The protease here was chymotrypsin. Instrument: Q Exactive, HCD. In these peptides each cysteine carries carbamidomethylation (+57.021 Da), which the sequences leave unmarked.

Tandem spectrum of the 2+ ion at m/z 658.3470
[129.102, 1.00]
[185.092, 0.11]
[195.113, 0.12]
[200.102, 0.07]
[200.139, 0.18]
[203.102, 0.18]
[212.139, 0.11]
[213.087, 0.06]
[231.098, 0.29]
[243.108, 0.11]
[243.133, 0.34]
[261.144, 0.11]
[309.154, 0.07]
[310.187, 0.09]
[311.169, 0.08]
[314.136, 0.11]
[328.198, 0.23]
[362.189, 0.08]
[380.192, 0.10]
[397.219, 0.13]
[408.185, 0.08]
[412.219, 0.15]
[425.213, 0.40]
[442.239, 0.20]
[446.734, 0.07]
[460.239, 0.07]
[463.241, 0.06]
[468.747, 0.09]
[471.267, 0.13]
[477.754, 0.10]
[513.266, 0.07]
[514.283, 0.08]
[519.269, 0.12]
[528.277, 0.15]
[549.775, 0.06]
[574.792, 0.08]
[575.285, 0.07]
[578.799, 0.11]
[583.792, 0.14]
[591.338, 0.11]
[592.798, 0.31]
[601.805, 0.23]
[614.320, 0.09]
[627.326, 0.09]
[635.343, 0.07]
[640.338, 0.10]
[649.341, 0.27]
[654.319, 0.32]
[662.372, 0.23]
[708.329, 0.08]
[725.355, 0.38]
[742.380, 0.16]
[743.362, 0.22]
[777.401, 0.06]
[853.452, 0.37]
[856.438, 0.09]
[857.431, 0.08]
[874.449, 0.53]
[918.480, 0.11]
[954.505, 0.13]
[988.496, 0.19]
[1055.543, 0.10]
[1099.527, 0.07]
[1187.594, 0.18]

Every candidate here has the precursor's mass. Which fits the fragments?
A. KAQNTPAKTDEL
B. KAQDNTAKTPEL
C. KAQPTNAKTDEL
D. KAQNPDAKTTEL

Candidate D. Matched ions (b and y): 11 for A, 9 for B, 9 for C and 20 for D.

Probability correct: 99%
Ion assignments: y8 = 874.449, b4-NH3 = 425.213, b7 = 725.355, b8 = 853.452, y2-H2O = 243.133, b6 = 654.319, b11^2 = 592.798, int TE = 231.098, p-H2O^2 = 649.341, b3 = 328.198, y6 = 662.372, b4 = 442.239, y9 = 988.496, int TT = 203.102, b2 = 200.139, y11 = 1187.594, b10^2 = 528.277, int PDAK = 412.219, b11-H2O^2 = 583.792, b9 = 954.505, b10-H2O^2 = 519.269, int PD-CO = 185.092, y5 = 591.338, y2 = 261.144, int QN = 243.108, b10 = 1055.543, b9^2 = 477.754, y7-H2O^2 = 380.192, y8-H2O = 856.438, b3-H2O = 310.187, b9-H2O^2 = 468.747, y3 = 362.189, b7-NH3 = 708.329, y8-NH3 = 857.431, b3-NH3 = 311.169, y10-NH3 = 1099.527, int AQ = 200.102, int KTTE = 460.239, int PDAKT = 513.266, y10-H2O^2 = 549.775, y4 = 463.241, int PD = 213.087, y7 = 777.401